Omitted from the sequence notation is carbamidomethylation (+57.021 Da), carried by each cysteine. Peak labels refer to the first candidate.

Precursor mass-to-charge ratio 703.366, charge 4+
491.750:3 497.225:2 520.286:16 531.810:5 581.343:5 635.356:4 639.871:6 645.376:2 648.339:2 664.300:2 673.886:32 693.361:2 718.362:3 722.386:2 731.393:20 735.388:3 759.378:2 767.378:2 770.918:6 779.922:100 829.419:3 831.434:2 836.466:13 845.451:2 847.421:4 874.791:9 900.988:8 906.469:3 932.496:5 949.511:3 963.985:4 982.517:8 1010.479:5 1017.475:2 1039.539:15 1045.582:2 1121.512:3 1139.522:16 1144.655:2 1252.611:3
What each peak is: b9-NH3²⁺ = 497.23, y14³⁺ = 520.29, y9²⁺ = 531.81, y10²⁺ = 581.34, y11²⁺ = 645.38, y12²⁺ = 673.89, y18³⁺ = 693.36, y6-NH3 = 718.36, y13-H2O²⁺ = 722.39, y13²⁺ = 731.39, y6 = 735.39, y14-H2O²⁺ = 770.92, y14²⁺ = 779.92, b8-H2O = 829.42, y15²⁺ = 836.47, b8 = 847.42, y23³⁺ = 874.79, y16²⁺ = 900.99, y8-NH3 = 932.50, y8 = 949.51, y17²⁺ = 982.52, b9 = 1010.48, y18²⁺ = 1039.54, y9-NH3 = 1045.58, b10-H2O = 1121.51, b10 = 1139.52, y10-NH3 = 1144.66, b11 = 1252.61
Hits:
* TSSSIEKNYELPDGQVITIGAERFR 0.99
Mods: none; Formula: C122H196N34O42; Explained intensity: 90%; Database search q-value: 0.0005; Residues whose order the peaks leave open: T1-S2, S3-K7, T18-I19, G20-R25

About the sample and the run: The analysed material came from Arabidopsis thaliana. In vivo substrate trapping of the chloroplast chaperone CLPC1 in Arabidopsis thaliana. Rosette leaf extracts from plants expressing STREPII-tagged CLPC1 wild type or a Walker B trap mutant were affinity purified and analysed by gel-slice LC-MS/MS to find enriched interactors. Experimental condition: material: rosette leaf, StrepTactin affinity eluate. Protease used: trypsin. Acquisition was done on Q Exactive.